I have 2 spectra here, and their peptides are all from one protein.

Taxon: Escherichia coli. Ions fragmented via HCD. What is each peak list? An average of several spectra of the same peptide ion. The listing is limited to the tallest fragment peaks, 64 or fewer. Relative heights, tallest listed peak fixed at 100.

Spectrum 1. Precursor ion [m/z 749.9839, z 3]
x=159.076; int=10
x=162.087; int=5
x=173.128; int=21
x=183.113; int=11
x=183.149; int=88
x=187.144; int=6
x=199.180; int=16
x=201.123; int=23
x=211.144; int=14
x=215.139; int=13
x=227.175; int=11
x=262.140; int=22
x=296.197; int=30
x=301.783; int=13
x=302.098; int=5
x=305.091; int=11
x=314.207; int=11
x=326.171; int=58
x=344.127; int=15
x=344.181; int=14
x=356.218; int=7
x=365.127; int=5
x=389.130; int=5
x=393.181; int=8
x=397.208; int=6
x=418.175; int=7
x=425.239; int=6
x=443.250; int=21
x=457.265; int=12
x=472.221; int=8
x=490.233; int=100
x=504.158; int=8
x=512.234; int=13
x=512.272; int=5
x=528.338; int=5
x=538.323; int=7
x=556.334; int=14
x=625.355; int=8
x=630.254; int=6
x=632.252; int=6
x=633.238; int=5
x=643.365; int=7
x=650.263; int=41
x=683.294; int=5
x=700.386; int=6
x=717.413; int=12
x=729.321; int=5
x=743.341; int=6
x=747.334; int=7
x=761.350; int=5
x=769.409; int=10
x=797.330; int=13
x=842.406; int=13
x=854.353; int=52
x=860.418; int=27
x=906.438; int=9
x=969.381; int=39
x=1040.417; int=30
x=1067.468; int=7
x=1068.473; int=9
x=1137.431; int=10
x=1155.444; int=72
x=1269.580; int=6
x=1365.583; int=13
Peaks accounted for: 173.128 a2 | 183.113 b2-H2O | 183.149 int(PI-CO) | 187.144 int(TL-CO) | 201.123 b2 | 211.144 int(PI) | 215.139 int(TL) | 262.140 y2 | 296.197 b3-H2O | 302.098 int(DAD) | 314.207 b3 | 326.171 int(PID) | 344.127 int(PMD) | 344.181 int(TLE) | 356.218 int(LEL) | 365.127 int(GFC[Carbamidomethyl]) | 389.130 int(C[Carbamidomethyl]PM) | 393.181 y3 | 397.208 int(PIDA) | 425.239 b4-H2O | 443.250 b4 | 457.265 int(TLEL) | 472.221 y4-H2O | 490.233 y4 | 504.158 int(C[Carbamidomethyl]PMD) | 512.234 int(PIDAD) | 528.338 a5 | 538.323 b5-H2O | 556.334 b5 | 625.355 b6-H3PO4 | 632.252 y5-H2O | 633.238 y5-NH3 | 650.263 y5 | 683.294 y12^2+ | 797.330 y6 | 854.353 y7 | 969.381 y8 | 1040.417 y9 | 1137.431 y10-H2O | 1155.444 y10 | 1365.583 y12
Candidate peptides: {"VTLELS[Phospho]GCPIDADGFC[Carbamidomethyl]PMDK": "99%"}

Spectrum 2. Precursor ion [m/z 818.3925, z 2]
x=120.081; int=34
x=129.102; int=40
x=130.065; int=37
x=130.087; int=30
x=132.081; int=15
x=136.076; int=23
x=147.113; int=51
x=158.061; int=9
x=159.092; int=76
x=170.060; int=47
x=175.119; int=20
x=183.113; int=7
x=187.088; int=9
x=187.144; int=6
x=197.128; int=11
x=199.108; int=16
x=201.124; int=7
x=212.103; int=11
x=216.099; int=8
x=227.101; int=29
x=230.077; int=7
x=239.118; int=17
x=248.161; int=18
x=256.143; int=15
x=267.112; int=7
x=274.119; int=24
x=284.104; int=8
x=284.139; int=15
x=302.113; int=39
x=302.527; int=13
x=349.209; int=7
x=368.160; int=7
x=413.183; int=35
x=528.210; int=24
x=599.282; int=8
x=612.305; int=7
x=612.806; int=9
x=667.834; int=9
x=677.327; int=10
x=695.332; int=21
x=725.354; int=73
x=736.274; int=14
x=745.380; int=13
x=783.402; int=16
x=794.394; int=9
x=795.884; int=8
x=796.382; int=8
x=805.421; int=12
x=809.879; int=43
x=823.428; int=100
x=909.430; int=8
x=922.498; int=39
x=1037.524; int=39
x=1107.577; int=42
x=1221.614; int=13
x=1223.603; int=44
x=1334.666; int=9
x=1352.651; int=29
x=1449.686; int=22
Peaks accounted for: 129.102 y1-H2O | 130.087 y1-NH3 | 147.113 y1 | 159.092 immonium W | 197.128 int(VP) | 199.108 int(PE-CO) | 212.103 int(PGG) | 227.101 int(PE) | 248.161 y2 | 256.143 a2 | 284.139 b2 | 349.209 y3 | 413.183 b3 | 612.305 y11^2+ | 612.806 y11^2+ isotope | 725.354 y13^2+ | 736.274 b5 | 809.879 prec-NH3^2+ | 1037.524 y10 | 1223.603 y11 | 1352.651 y12
Candidate peptides: {"WPEWDVPGGQLTTK with a sodium ion in place of a proton (+21.982 Da) (unlocalised)": "99%"}

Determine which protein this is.
Glucose-1-phosphatase (agp, P19926).

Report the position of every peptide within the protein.
WPEWDVPGGQLTTK (61-74), VTLELSGCPIDADGFCPMDK (384-403).

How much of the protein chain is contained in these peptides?
Together they cover 34 out of 413 residues (8%).